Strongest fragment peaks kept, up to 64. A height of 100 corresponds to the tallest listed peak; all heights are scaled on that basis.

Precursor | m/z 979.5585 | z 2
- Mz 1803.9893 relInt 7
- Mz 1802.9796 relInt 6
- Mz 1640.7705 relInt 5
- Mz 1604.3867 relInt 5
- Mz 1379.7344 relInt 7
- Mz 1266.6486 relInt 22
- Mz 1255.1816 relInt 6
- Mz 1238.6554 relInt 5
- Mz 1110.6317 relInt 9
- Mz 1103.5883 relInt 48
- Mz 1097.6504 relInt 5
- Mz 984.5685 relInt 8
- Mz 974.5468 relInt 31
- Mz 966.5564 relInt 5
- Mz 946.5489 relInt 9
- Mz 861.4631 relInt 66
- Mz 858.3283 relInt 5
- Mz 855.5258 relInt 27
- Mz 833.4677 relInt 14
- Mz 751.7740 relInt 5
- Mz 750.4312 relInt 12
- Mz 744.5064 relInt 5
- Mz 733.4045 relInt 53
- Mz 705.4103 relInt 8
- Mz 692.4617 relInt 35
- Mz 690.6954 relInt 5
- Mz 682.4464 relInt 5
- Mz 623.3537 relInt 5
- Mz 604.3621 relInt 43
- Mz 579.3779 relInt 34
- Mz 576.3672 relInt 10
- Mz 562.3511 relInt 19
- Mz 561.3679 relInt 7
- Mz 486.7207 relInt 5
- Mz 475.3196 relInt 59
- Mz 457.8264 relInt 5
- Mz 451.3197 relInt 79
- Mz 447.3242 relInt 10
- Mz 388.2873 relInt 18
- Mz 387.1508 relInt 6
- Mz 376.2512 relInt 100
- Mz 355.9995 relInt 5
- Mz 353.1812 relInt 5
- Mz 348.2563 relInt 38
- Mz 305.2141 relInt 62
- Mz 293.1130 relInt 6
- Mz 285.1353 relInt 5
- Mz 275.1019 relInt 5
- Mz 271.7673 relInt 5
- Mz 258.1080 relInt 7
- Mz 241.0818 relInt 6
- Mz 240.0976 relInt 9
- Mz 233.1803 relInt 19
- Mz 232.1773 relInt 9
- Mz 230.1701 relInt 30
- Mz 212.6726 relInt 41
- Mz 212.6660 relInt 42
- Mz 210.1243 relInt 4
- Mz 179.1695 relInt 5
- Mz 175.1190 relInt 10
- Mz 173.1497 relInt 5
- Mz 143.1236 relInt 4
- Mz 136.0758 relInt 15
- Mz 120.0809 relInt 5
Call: [+304.2071]-AVEEQIEYLQK[+304.2071]
Match probability: 0.99
Modified residues: a TMTpro tag on the N-terminus and a TMTpro tag on K11
Error: +0.4 ppm
Share of listed intensity explained: 74%
Bonds covered: 10 of 10
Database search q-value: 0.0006
Neutral mass: 1957.102 Da
Fragment ions: 451.32 y1 | 579.38 y2 | 692.46 y3 | 855.53 y4 | 984.57 y5 | 1097.65 y6 | 376.25 b1 | 475.32 b2 | 604.36 b3 | 733.40 b4 | 861.46 b5 | 974.55 b6 | 1103.59 b7 | 1266.65 b8 | 1379.73 b9 | 561.37 y2-H2O | 562.35 y2-NH3 | 966.56 y5-H2O | 348.26 a1 | 447.32 a2 | 576.37 a3 | 705.41 a4 | 833.47 a5 | 946.55 a6 | 1238.66 a8 | 240.10 int(EQ-H2O) | 258.11 int(EQ) | 275.10 int(EY-H2O) | 293.11 int(EY) | 387.15 int(EEQ) | 136.08 Imm-Y | 305.21 whole tag

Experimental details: The sample originates from Rattus norvegicus. Sample conditions: material: whole brain. The digest was prepared with trypsin. Fragment spectra were generated by HCD and measured on Orbitrap Fusion.